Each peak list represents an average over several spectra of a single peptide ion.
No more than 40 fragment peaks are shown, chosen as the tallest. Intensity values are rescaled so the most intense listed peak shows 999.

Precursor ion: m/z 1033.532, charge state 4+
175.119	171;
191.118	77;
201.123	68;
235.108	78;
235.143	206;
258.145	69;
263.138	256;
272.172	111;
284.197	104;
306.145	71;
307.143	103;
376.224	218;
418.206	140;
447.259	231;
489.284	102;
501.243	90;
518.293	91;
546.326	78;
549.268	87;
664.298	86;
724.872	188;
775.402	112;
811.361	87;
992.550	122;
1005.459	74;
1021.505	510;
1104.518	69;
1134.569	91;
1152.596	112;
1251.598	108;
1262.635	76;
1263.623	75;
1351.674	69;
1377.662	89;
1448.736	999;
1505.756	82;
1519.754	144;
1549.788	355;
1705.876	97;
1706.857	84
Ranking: {"GIPFSDPLADGPTIQN(deam)ATLRAFAAGVTPAQC(cam)FEMLALIR": "60%"}
Interpreted peaks: 175.119 [y1], 201.123 [int VT], 235.108 [int FS], 258.145 [int GVT], 724.872 [y12++], 775.402 [y13++], 992.550 [y8], 1134.569 [y9-H2O], 1152.596 [y9], 1262.635 [y10-H2O], 1263.623 [y10-NH3], 1351.674 [y11], 1448.736 [y12], 1549.788 [y13], 1705.876 [y15], 1706.857 [y15 isotope]

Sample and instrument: The sample material stems from Escherichia coli. How were the ions fragmented? By HCD.